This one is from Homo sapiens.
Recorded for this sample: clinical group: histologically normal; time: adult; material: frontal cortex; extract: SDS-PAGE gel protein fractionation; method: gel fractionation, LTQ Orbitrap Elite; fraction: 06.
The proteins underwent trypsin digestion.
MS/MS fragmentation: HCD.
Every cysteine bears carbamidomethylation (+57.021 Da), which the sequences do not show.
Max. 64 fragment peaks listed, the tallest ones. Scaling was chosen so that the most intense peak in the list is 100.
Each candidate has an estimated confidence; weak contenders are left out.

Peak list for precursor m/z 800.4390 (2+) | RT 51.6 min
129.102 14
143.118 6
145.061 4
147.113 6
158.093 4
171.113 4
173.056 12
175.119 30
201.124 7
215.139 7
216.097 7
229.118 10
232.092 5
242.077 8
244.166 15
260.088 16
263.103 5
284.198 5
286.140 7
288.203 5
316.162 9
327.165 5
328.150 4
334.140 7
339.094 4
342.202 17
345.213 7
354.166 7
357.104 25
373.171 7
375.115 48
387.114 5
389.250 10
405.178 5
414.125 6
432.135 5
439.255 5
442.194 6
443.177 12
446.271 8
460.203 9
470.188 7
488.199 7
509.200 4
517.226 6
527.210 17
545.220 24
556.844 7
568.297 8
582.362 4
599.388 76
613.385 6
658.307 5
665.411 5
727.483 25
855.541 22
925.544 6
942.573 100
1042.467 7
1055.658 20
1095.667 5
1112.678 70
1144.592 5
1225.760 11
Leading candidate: N[Deamidated]GSDLGISQKPITIR (confident)
PTMs: deamidation on N1; Calculated monoisotopic mass: 1598.8628 Da; Explained intensity: 78%; Bond coverage: 12 of 14; Organism: Homo sapiens; Residues whose order the peaks leave open: N1-G2, P11-I12
Matched peaks:
ion	m/z
y8	942.573
y5	599.388
y10	1112.678
b4	375.115
y1	175.119
y6	727.483
b4-H2O	357.104
b6	545.220
y7	855.541
y9	1055.658
b6-H2O	527.210
b3	260.088
b2	173.056
y11	1225.760
int(DL)	229.118
y3	389.250
a5	460.203
b3-H2O	242.077
int(SQ)	216.097
int(IS)	201.124
b5-H2O	470.188
int(GSDL)	373.171
int(DLG)	286.140
b5	488.199
y10++	556.844
int(IT)	215.139
y8-NH3	925.544
a6	517.226
int(LG-CO)	143.118
y11++	613.385
int(LGI)	284.198
a3	232.092
y2	288.203
b7	658.307
int(LG)	171.113
y1-NH3	158.093
a2	145.061
y5-NH3	582.362